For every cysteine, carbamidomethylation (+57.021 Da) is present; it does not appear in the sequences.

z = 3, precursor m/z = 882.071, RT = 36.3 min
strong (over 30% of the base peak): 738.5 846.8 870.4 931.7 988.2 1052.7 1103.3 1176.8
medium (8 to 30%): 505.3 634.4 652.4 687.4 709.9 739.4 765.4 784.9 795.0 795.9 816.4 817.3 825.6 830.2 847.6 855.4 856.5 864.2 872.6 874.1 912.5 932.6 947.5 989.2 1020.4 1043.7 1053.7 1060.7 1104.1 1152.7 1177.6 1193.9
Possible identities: {"EYFTELDSAIGDGDHGMNLSIGFR": "almost certain"}
Modified residues: none
Monoisotopic mass: 2643.1911 Da
Intensity explained: 54%
Bonds covered: 9 of 23
Neutral mass: 2643.191 Da
Fragment matches: {"y12(2+) or b5-H2O": 652.4, "y13(2+)": 709.9, "y14(2+)": 738.5, "b6-H2O": 765.4, "y22(3+)": 784.9, "y15(2+)": 795.0, "y17(2+)": 874.1, "y18(2+)": 931.7, "y19(2+)": 988.2, "y20-H2O(2+)": 1043.7, "y20(2+)": 1052.7, "y21(2+)": 1103.3, "y22(2+)": 1176.8}

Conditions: Sample species: Eubacterium limosum. Sample conditions: strain: ATCC 8486; material: cells; medium: defined medium with 50 mM proline betaine; treatment: growth substrate proline betaine. The peptides result from digestion with trypsin. Spectra were acquired on Orbitrap Fusion. Fragments were measured at unit resolution, so match them within 0.5 m/z.